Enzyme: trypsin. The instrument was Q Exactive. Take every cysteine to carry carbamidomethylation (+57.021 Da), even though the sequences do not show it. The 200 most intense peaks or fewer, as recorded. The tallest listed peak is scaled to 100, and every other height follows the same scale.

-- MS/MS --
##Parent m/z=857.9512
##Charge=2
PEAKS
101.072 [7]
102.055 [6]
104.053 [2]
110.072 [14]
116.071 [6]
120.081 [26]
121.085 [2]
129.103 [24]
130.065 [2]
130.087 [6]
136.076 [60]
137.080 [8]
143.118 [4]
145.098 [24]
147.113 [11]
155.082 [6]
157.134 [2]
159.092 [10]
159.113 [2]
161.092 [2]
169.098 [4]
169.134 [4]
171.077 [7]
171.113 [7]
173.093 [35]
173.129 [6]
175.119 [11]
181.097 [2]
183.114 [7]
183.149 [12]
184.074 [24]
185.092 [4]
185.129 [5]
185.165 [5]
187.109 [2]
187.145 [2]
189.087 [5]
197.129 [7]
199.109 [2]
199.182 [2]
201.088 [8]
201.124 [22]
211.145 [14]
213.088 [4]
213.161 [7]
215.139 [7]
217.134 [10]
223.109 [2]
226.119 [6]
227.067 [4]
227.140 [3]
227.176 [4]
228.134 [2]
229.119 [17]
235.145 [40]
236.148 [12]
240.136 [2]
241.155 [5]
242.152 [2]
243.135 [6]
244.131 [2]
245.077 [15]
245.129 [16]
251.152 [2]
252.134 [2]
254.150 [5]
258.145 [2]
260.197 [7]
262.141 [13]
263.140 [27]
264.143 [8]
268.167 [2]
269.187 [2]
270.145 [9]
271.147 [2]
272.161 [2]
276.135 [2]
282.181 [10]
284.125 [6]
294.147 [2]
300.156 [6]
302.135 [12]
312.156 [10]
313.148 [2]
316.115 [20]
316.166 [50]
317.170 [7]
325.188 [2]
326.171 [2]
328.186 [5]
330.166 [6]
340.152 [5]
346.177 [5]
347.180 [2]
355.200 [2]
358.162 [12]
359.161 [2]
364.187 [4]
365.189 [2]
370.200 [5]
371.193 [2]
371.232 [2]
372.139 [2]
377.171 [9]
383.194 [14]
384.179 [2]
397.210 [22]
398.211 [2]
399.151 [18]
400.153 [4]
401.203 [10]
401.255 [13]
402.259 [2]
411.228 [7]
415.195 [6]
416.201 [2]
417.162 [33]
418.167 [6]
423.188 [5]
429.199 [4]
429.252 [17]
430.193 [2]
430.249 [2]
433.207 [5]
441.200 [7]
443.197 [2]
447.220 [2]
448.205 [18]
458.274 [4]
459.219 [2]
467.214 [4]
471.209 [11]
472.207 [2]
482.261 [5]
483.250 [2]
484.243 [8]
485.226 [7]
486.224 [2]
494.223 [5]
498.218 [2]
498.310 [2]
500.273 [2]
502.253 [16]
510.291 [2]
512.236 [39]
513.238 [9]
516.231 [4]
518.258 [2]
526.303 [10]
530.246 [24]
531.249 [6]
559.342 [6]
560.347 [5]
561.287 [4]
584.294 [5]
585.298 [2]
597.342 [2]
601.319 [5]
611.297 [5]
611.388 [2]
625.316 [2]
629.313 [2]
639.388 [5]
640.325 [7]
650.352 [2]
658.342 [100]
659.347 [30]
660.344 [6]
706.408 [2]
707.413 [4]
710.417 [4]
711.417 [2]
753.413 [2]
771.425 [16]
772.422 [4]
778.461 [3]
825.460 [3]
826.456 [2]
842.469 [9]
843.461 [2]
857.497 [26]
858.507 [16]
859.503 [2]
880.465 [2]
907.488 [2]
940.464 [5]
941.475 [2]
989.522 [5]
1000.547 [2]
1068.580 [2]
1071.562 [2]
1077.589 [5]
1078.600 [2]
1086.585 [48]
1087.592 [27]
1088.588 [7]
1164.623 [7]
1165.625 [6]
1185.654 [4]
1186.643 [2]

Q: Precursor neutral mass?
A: With 1.00728 as the proton mass, (m/z − 1.00728) × 2 = 1713.888 Da.

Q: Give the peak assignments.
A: [(658.342, "y6"), (316.166, "PFA internal"), (1086.585, "y10"), (512.236, "b5-H2O"), (173.093, "b2"), (417.162, "b4"), (659.347, "y6 isotope"), (1087.592, "y10 isotope"), (120.081, "imm. F"), (145.098, "a2"), (530.246, "b5"), (129.103, "y1-H2O"), (397.210, "PLAD internal"), (316.115, "AED internal"), (448.205, "y4"), (399.151, "b4-H2O"), (429.252, "PFAL internal"), (771.425, "y7"), (502.253, "a5"), (262.141, "y2"), (302.135, "b3"), (358.162, "EDL internal"), (147.113, "y1"), (282.181, "ALP internal"), (526.303, "PFALP internal"), (377.171, "y3"), (842.469, "y8"), (513.238, "b5-H2O isotope"), (640.325, "y6-H2O"), (1088.588, "y10 2nd isotope"), (317.170, "PFA internal isotope"), (284.125, "b3-H2O"), (155.082, "b2-H2O"), (418.167, "b4 isotope"), (102.055, "imm. E"), (300.156, "LAD internal"), (130.087, "y1-NH3"), (531.249, "b5 isotope"), (328.186, "DLV internal"), (639.388, "PFALPL internal"), (601.319, "a6"), (340.152, "EDL-H2O internal"), (429.199, "AEDL internal"), (561.287, "y5"), (1185.654, "y11"), (400.153, "b4-H2O isotope"), (772.422, "y7 isotope"), (629.313, "b6"), (1068.580, "y10-H2O"), (398.211, "PLAD internal isotope"), (121.085, "imm. F isotope"), (359.161, "y3-H2O"), (244.131, "y2-H2O"), (430.193, "y4-H2O"), (753.413, "y7-H2O")]

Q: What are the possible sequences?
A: TAEDLVPFALPLADDK
P(correct): 99%

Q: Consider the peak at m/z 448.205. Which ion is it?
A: The ion y4 accounts for m/z 448.205: the last 4 residues (ADDK), charge 1+.

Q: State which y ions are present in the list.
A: y1, y2, y3, y4, y5, y6, y7, y8, y10 and y11.

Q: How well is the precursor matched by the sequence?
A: The calculated value is m/z 857.9485, and the resulting error is +3.1 ppm.

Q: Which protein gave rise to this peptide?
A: H/ACA ribonucleoprotein complex subunit 2 (NCU08951, Q1K6L4), residues 69 to 84.